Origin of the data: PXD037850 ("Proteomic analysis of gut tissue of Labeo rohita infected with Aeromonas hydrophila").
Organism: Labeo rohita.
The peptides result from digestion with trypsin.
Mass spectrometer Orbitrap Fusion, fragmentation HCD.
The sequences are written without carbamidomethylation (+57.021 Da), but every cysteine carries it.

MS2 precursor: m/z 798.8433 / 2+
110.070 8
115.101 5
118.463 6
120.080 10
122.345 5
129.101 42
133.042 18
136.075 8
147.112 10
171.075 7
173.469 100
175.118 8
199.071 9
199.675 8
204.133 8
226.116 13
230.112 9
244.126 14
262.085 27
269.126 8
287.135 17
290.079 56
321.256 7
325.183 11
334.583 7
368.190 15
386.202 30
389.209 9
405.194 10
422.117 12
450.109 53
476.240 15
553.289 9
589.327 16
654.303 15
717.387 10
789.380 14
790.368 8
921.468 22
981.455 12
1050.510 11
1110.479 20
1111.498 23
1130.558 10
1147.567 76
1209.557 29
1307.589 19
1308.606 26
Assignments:
ion	m/z
imm F	120.080
y1-H2O	129.101
a1	133.042
y1	147.112
y2	204.133
a2	262.085
b2	290.079
int. LSAN	386.202
y4	389.209
a3	422.117
b3	450.109
y5	476.240
y6	589.327
y12++	654.303
y7	717.387
y9	921.468
y10	1050.510
y11	1147.567
y12	1307.589
Top hit: CECPEGFQLSANGK
Estimated probability: 0.99
PTMs: only the fixed ones
Elemental formula: C65H101N19O24S2
Precursor mass error: +0.8 ppm
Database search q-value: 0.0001
Measured neutral mass: 1595.672 Da